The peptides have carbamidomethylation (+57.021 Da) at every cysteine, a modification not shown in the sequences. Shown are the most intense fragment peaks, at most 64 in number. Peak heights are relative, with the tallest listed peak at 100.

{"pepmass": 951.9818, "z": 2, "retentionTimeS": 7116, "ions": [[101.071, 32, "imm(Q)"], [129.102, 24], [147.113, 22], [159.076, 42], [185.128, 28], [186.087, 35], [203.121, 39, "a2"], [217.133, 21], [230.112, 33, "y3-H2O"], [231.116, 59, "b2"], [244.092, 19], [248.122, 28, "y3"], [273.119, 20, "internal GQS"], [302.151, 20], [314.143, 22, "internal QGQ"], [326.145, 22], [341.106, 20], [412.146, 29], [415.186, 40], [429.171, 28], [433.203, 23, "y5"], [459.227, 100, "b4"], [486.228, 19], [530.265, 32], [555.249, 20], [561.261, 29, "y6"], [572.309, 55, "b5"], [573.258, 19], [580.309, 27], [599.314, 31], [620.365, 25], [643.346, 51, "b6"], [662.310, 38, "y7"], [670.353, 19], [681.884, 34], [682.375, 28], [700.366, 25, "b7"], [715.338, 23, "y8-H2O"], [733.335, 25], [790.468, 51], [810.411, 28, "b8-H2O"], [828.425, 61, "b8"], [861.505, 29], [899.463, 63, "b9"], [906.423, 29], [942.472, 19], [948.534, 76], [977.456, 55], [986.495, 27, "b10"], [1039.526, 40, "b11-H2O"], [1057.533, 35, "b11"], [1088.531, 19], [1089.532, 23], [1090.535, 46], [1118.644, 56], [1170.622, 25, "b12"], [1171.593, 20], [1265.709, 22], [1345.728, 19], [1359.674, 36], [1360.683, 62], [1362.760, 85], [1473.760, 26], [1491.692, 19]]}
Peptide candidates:
1. MVLDIAGQASALATQGQSAA: 99%
Precursor error: -1.4 ppm
Explained intensity: 39%
Residues the ladder does not order: M1-V2, L3-D4, G16-Q17, S18-A20

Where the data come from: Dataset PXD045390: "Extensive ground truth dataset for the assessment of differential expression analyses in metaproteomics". Protein digestion was performed with trypsin. Tandem mass spectra were obtained on Orbitrap Exploris 480 by means of HCD fragmentation.